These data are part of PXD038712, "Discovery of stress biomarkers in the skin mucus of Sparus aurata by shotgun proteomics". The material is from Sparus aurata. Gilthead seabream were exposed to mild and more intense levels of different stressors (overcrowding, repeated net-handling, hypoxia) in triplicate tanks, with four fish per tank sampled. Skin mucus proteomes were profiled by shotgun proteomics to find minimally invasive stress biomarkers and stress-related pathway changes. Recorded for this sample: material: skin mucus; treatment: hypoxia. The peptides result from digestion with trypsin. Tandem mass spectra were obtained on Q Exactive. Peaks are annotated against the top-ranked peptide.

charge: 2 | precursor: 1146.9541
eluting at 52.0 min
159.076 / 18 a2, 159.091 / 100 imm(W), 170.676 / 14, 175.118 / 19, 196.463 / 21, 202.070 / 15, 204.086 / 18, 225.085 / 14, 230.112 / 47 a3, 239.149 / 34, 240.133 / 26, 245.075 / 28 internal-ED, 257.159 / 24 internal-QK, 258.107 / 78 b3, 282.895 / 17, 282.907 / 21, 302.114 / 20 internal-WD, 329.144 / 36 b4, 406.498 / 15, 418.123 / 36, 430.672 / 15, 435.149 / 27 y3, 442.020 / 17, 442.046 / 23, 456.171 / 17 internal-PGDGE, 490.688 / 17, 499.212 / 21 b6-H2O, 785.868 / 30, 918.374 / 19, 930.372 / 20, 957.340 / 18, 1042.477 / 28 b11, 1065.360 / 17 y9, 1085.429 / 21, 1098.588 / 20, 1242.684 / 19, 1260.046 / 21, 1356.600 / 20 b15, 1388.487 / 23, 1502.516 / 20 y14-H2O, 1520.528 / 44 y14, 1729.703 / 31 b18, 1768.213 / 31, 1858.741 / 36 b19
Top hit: ADAASTQKPGDGEGAEEDEWDD
Probability: 90%
Also possible: -
PTMs: none | Chemical formula: C92H133N25O44 | Calculated mass: 2291.8938 Da | Explained intensity: 53% | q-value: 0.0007 | Source protein: Arpin (ARPIN, A0A671VWE3)